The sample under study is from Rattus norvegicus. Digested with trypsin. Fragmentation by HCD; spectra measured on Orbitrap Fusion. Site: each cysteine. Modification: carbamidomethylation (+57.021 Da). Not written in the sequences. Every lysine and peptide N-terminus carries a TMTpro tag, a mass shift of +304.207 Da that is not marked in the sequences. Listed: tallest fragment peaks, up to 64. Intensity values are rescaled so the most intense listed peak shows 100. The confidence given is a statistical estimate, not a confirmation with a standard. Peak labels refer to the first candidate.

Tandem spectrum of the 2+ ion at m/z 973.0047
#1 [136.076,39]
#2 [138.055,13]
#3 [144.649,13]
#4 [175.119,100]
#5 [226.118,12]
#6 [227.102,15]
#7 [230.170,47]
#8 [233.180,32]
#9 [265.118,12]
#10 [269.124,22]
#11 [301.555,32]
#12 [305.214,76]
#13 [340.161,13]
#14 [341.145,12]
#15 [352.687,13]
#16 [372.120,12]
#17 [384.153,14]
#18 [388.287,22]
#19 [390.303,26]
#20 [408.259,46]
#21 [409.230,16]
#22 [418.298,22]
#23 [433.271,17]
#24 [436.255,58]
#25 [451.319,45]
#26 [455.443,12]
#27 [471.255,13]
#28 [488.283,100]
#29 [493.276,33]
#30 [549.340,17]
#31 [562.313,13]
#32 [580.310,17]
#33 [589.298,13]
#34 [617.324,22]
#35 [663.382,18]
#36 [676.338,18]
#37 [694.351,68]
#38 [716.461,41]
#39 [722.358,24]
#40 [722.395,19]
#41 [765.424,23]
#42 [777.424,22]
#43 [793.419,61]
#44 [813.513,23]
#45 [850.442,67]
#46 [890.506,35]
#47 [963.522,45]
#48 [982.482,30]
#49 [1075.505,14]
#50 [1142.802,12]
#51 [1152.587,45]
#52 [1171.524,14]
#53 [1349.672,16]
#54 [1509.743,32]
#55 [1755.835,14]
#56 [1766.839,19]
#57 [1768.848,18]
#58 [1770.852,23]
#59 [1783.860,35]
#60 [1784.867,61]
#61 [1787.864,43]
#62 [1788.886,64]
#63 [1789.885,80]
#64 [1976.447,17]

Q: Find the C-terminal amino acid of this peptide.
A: R, arginine.

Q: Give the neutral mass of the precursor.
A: (m/z − 1.00728) × 2 = 1943.995 Da.

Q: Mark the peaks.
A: 488.283 y4; 175.119 y1; 305.214 cleaved tag; 694.351 b4; 850.442 b6; 793.419 b5; 436.255 b1; 408.259 a1; 1152.587 y10; 963.522 b7; 136.076 Y immonium; 493.276 b2; 1509.743 y14; 982.482 y8; 765.424 a5; 617.324 y5; 676.338 b4-H2O; 580.310 b3; 471.255 y4-NH3; 265.118 internal-YT

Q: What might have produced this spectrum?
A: MGSNVGIYTTEALER, probability 0.99

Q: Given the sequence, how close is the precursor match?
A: theoretical_mz=973.0046; error=+0.1 ppm.

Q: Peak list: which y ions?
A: y1, y4, y5, y8, y10 and y14.

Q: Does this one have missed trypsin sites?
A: None present.

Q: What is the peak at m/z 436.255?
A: m/z 436.255 = b1; the first residue (M), charge 1+.